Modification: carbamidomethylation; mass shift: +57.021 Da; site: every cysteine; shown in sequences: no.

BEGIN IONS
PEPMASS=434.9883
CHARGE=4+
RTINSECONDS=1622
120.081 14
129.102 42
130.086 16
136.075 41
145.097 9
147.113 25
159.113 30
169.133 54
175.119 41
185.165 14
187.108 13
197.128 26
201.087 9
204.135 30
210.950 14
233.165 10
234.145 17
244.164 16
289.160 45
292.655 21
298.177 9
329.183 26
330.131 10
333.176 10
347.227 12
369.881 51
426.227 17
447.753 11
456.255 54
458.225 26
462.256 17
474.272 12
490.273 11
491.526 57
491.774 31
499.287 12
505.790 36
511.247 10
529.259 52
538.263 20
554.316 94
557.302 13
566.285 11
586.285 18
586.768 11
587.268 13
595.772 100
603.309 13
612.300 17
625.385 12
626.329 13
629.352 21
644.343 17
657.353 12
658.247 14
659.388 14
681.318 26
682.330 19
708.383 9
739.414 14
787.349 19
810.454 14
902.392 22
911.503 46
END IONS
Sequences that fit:
- KAEEATPVTALRHEGK (99%)
Modified residues: none | Calculated mass: 1735.9217 Da | Precursor error: +1.4 ppm | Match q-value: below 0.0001 | Order taken from the database: K1-E3, R12-H13
Ions assigned: y1 at 147.113, y2 at 204.135, y3 at 333.176, y5 at 626.329, y6 at 739.414, y7 at 810.454, y8 at 911.503, y8^2 at 456.255, y9^2 at 505.790, y10^2 at 554.316, y10^3 at 369.881, b3 at 329.183, b4 at 458.225, b5 at 529.259, y1-18 at 129.102, y1-17 at 130.086, y2-17 at 187.108, b5-18 at 511.247, b6-18 at 612.300, internal TPV at 298.177, internal AEE at 330.131

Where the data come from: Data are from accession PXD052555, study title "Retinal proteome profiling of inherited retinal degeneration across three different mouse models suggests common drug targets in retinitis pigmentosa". The sample under study is from Mus musculus. Sample details: material: retina; genotype: Pde6b rd10 homozygous; health: retinitis pigmentosa model; time: postnatal day 38; setting: dark rearing to postnatal day 28, then cyclic light rearing for 9 days; sex: male. The digest was prepared with trypsin. Precursors were fragmented using HCD; instrument: Q Exactive.